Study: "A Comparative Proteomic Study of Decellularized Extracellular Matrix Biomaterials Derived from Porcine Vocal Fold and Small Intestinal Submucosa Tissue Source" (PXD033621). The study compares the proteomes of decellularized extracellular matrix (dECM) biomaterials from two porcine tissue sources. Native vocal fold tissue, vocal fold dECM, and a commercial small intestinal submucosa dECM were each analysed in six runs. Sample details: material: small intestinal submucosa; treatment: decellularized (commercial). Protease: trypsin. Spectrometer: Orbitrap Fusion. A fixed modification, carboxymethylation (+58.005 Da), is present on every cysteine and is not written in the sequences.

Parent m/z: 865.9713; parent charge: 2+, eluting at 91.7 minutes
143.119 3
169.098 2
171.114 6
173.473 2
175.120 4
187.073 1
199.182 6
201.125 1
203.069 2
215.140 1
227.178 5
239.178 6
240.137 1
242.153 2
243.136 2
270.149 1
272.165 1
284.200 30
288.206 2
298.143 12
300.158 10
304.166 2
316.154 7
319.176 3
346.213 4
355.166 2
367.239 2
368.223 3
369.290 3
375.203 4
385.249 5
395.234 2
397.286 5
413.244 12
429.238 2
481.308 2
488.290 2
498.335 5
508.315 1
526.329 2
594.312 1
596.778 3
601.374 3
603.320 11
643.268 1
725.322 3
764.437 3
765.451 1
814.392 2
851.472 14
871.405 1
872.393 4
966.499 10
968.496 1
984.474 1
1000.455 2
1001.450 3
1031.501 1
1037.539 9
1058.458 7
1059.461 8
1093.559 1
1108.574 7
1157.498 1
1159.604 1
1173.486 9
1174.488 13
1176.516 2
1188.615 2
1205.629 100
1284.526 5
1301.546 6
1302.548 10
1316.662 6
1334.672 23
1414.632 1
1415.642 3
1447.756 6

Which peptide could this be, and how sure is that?
GLLIEPAAN(+0.98)SYLLAER 99%

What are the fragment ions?
a2 at 143.12, PA internal at 169.10, b2 at 171.11, y1 at 175.12, AN(+0.98) internal at 187.07, LL-CO internal at 199.18, N(+0.98)S internal at 203.07, IE-CO internal at 215.14, LL internal at 227.18, PAA internal at 240.14, IE internal at 243.14, b3 at 284.20, EPA internal at 298.14, y2 at 304.17, PAAN(+0.98) internal at 355.17, a4 at 369.29, y3 at 375.20, b4 at 397.29, y4 at 488.29, a5 at 498.34, b5-H2O at 508.32, b5 at 526.33, y11-H2O^2 at 594.31, y5 at 601.37, y11^2 at 603.32, y6 at 764.44, b8 at 765.45, y7 at 851.47, y8 at 966.50, y9 at 1037.54, y10 at 1108.57, y11-NH3 at 1188.62, y11 at 1205.63, y12-H2O at 1316.66, y12 at 1334.67, y13 at 1447.76

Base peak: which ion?
That's y11 at m/z 1205.629, in other words the last 11 residues (PAANSYLLAER), charge 1+.

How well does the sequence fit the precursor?
Computed m/z 865.9698, giving +1.7 ppm error.

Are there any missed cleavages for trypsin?
It has none.